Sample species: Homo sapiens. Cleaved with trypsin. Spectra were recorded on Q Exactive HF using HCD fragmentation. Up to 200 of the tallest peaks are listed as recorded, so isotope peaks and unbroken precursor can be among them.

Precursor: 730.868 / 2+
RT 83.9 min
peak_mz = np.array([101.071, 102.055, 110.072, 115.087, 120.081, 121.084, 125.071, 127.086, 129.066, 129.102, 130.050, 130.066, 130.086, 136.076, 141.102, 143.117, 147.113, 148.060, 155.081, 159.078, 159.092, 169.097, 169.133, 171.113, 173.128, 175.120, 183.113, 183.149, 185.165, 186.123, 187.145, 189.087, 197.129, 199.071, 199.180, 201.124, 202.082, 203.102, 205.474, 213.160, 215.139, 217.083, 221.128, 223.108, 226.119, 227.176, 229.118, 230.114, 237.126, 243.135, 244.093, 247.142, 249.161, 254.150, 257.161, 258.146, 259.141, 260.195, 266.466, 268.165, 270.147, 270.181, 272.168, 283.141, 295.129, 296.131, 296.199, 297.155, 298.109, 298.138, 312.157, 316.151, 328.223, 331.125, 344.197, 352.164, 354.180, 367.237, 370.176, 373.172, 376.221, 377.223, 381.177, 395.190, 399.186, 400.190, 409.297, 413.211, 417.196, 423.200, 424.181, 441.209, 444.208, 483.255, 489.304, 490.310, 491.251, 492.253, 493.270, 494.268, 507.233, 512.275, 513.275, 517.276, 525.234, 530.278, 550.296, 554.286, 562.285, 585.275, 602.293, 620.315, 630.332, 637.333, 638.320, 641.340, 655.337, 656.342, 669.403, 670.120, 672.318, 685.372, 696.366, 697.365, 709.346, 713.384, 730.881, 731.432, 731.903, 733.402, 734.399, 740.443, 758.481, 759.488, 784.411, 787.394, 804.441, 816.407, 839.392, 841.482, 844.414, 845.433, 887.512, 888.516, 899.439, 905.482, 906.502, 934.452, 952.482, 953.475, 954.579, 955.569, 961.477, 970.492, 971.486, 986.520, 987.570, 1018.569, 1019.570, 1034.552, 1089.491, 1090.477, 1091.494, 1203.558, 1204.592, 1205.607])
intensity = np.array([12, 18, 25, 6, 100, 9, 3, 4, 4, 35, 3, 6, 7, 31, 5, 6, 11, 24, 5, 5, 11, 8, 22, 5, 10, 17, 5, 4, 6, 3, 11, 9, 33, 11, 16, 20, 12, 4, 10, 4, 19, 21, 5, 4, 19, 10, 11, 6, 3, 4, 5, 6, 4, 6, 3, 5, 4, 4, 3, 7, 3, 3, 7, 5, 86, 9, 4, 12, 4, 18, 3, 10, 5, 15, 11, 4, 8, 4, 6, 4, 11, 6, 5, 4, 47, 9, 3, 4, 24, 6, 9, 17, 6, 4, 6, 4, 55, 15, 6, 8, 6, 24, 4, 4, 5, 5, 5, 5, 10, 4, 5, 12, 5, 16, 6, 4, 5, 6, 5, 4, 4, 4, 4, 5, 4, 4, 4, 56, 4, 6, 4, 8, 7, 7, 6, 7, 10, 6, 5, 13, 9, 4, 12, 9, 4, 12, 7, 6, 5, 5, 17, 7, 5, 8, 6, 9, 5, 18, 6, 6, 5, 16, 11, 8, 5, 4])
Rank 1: DTVTISGPQAPVFE [99%]
Mods: none
Chemical formula: C65H101N15O23
Matched intensity: 36%
Protein: Fatty acid synthase (FASN, P49327)
Location: 647-660
Taxon: Homo sapiens
Precursor neutral mass: 1459.721 Da
Peak assignments:
imm. F 120.081
y2 295.129
y4 491.251
b4-H2O 399.186
y1 148.060
b4 417.196
b5-H2O 512.275
b2 217.083
imm. E 102.055
b3-H2O 298.138
y4+i 492.253
internal-PQA 297.155
imm. Q 101.071
b2-H2O 199.071
internal-PVF 344.197
y5 562.285
b3 316.151
y2+i 296.131
y8 844.414
b4-H2O+i 400.190
a2 189.087
imm. F+i 121.084
b10 970.492
internal-APV 268.165
y7 787.394
b10-H2O 952.482
internal-ISG 258.146
internal-GPQ 283.141
b5 530.278
b5-H2O+i 513.275
b9 899.439
y1-H2O 130.050